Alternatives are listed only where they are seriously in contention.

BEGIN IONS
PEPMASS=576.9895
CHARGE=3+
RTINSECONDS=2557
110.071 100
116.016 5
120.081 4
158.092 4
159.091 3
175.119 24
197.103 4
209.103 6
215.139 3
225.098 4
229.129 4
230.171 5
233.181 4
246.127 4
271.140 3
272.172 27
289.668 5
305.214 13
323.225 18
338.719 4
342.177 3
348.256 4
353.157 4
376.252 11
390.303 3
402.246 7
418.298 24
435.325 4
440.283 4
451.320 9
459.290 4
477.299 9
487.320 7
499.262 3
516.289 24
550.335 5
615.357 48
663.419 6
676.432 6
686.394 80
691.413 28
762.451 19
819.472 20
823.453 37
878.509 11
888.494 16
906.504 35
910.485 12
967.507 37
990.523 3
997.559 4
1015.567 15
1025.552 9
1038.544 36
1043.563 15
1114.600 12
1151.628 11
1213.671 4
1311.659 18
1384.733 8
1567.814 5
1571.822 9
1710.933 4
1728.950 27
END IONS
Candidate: (tmtpro)-LC(cam)IAGSHAVNGVAR (0.99)
PTMs: a TMTpro tag on the N-terminus and carbamidomethylation on C2
Theoretical neutral mass: 1727.9426 Da
Precursor mass error: +2.4 ppm
Backbone bonds with an ion: 12 of 13
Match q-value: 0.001
Precursor neutral mass: 1727.947 Da
Cleavage: one end was not made by the enzyme
Order taken from the database: V12-A13
Peaks accounted for: immonium H 110.071 | y1-NH3 158.092 | y1 175.119 | internal SH-CO 197.103 | internal HA 209.103 | internal SH 225.098 | y2-NH3 229.129 | internal VNG 271.140 | tag ion 305.214 | internal AVNG 342.177 | internal AGSH 353.157 | a1 390.303 | y4 402.246 | b1 418.298 | y5-NH3 499.262 | y5 516.289 | a2 550.335 | y6 615.357 | a3 663.419 | y7 686.394 | b3 691.413 | b4 762.451 | b5 819.472 | y8 823.453 | a6 878.509 | b6-H2O 888.494 | b6 906.504 | y9 910.485 | y10 967.507 | a7 1015.567 | b7-H2O 1025.552 | y11 1038.544 | b7 1043.563 | b8 1114.600 | y12 1151.628 | b9 1213.671 | y13 1311.659 | b11 1384.733 | p 1728.950

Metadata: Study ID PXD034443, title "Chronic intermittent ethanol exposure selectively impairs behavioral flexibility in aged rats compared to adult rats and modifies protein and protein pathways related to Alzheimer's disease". Organism(s): Rattus norvegicus. Recorded for this sample: material: hippocampus; time: aged (70 weeks old at start); tmt mix: ethanol gavage and water gavage rats; fraction: 11. Proteins were subjected to digestion with trypsin. For these measurements the instrument was Q Exactive HF.